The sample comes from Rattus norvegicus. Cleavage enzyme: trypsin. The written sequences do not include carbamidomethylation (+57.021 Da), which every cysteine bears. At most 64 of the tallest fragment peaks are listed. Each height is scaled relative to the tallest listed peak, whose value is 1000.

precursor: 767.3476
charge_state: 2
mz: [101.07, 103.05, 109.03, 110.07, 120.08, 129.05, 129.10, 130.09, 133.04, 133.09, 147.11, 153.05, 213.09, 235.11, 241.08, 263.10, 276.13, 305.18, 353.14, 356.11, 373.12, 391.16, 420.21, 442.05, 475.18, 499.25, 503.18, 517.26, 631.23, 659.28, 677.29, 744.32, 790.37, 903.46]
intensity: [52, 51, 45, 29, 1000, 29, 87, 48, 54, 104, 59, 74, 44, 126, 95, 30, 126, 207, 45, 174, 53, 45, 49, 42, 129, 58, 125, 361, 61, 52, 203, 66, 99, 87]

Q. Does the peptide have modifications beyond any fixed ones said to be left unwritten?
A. Yes, it carries cyclisation to pyroglutamate on the N-terminus.

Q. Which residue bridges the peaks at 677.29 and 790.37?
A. The peaks are 113.08 apart, matching leucine or isoleucine (L/I) with residue mass 113.08.

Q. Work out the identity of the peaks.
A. [(147.11, "y1"), (305.18, "y3"), (420.21, "y4"), (517.26, "y5"), (677.29, "y6"), (790.37, "y7"), (903.46, "y8"), (241.08, "b2"), (356.11, "b3"), (503.18, "b4"), (631.23, "b5"), (744.32, "b6"), (129.10, "y1-H2O"), (130.09, "y1-NH3"), (499.25, "y5-H2O"), (659.28, "y6-H2O"), (213.09, "a2"), (475.18, "a4"), (235.11, "DF-CO internal"), (263.10, "DF internal"), (276.13, "FQ internal"), (373.12, "CPD internal"), (391.16, "DFQ internal"), (101.07, "Q immonium"), (120.08, "F immonium"), (133.04, "C(cam) immonium")]

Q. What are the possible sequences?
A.
1. [Gln->pyro-Glu]-QEDFQLLCPDGTK [0.99]